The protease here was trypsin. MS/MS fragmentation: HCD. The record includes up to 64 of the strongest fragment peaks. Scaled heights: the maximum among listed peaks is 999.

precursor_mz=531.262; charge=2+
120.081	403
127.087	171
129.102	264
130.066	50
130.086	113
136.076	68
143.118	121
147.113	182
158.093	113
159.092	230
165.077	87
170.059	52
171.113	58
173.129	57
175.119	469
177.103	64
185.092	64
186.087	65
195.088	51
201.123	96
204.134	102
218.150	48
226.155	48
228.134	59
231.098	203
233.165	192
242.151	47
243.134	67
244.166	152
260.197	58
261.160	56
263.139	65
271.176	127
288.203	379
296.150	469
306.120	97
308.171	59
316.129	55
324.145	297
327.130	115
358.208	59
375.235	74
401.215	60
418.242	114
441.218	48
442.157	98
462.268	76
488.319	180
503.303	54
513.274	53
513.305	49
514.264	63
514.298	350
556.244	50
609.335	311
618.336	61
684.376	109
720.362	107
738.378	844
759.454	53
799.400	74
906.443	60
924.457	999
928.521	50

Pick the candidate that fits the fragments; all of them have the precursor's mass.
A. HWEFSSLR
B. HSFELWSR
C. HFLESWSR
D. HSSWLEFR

Pick A, HWEFSSLR. Matching the b and y ions to the spectrum gives 8 for A, 2 for B, 2 for C and 2 for D.

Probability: 0.99
Peak labels:
ion	m/z
y7	924.46
y6	738.38
a2	296.15
y1	175.12
Imm-F	120.08
y2	288.20
y5	609.34
b2	324.15
Imm-W	159.09
y2-NH3	271.18
y1-NH3	158.09
y6-H2O	720.36
int SL	201.12
y4	462.27
y3	375.24
y7-H2O	906.44
y3-NH3	358.21
int SL-CO	173.13
int WE	316.13